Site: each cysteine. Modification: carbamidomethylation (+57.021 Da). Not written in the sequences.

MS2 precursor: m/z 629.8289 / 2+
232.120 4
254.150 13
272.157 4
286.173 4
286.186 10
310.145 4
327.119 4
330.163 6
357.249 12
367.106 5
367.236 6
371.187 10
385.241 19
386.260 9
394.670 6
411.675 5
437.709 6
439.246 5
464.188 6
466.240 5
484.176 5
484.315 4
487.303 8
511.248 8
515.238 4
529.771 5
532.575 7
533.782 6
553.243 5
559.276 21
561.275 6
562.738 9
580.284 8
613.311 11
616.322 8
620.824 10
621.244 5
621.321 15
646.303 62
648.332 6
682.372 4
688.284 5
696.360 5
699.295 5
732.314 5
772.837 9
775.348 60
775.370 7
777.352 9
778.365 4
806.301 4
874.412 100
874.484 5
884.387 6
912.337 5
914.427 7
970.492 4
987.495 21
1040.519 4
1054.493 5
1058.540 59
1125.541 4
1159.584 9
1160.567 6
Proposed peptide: VTAIVESPEGEK
P(correct): 99%
Mods: none; Matched intensity: 64%; Bonds covered: 7 of 11; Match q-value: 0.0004; Taxon: Pichia kluyveri; Precursor neutral mass: 1257.643 Da; Residues whose order the peaks leave open: P8-K12
Assigned peaks: [(254.150, "b3-H2O"), (272.157, "b3"), (286.173, "int(TAI)"), (357.249, "a4"), (367.236, "b4-H2O"), (385.241, "b4"), (437.709, "y8++"), (484.315, "b5"), (529.771, "y10++"), (559.276, "y5"), (580.284, "y11++"), (620.824, "prec-H2O++"), (621.321, "prec-NH3++"), (646.303, "y6"), (682.372, "b7-H2O"), (775.348, "y7"), (874.412, "y8"), (970.492, "y9-NH3"), (987.495, "y9"), (1040.519, "y10-H2O"), (1058.540, "y10"), (1159.584, "y11")]

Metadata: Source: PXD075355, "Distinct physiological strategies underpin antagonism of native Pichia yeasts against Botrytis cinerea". Organisms in this study: Pichia kudriavzevii and Pichia kluyveri. Cleaved with trypsin. Spectra from timsTOF Pro.